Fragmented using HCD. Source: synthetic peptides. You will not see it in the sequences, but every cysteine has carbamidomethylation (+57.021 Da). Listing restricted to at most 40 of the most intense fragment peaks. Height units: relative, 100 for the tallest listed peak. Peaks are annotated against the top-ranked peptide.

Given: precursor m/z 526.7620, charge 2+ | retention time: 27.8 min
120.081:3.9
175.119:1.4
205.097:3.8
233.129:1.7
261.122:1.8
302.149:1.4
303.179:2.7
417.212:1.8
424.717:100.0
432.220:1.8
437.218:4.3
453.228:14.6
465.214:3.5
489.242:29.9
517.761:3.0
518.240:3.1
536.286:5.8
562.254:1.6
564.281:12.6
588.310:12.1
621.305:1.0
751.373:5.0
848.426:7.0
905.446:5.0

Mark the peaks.
* 175.119 = y(1) +R
* 303.179 = y(2) +Q
* 432.220 = y(3) +E
* 489.242 = y(4) +G
* 588.310 = y(5) +V
* 751.373 = y(6) +Y
* 848.426 = y(7) +P
* 424.717 = y(7) 2+
* 905.446 = y(8) +G
* 453.228 = y(8) 2+
* 205.097 = b(2) +FG
* 302.149 = b(3) +P
* 465.214 = b(4) +Y
* 564.281 = b(5) +V
* 621.305 = b(6) +G
* 437.218 = a(4)
* 536.286 = a(5)
* 517.761 = precursor-H2O 2+
* 233.129 = internal PY-CO
* 261.122 = internal PY
* 417.212 = internal GPYV
* 120.081 = Imm-F

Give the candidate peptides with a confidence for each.
FGPYVGEQR
How sure: very high, 99%